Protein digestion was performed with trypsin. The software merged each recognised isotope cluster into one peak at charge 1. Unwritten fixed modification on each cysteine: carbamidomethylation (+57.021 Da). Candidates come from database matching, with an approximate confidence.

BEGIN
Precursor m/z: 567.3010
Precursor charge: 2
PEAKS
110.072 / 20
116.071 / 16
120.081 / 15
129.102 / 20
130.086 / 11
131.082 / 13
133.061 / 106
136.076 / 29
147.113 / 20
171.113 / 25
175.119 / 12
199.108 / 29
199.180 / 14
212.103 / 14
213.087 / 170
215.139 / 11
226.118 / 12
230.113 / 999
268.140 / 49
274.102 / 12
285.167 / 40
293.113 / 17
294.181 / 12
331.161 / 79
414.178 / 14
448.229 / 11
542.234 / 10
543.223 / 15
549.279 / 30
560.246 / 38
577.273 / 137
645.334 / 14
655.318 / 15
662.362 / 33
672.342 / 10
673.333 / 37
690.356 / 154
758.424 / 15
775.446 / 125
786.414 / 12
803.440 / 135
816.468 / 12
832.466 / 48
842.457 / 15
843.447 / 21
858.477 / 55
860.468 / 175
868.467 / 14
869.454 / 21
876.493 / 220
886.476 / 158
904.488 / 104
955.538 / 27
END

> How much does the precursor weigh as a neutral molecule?
Applying (m/z − 1.00728) × 2 yields 1132.587 Da.

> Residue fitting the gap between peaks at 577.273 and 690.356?
The gap comes to 113.083. The residue that fits is leucine or isoleucine (L/I), residue mass 113.084.

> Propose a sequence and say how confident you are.
QRYELLTPN (secure)

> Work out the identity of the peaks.
133.061,y1
136.076,immonium Y
171.113,internal TP-CO
199.108,internal TP
212.103,y2-H2O
213.087,y2-NH3
215.139,internal LT
230.113,y2
268.140,b2-NH3
285.167,b2
293.113,internal YE
331.161,y3
448.229,b3
549.279,a4
560.246,b4-NH3
577.273,b4
662.362,a5
672.342,b5-H2O
673.333,b5-NH3
690.356,b5
775.446,a6
786.414,b6-NH3
803.440,b6
876.493,a7
886.476,b7-H2O
904.488,b7

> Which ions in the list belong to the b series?
b2, b3, b4, b5, b6 and b7.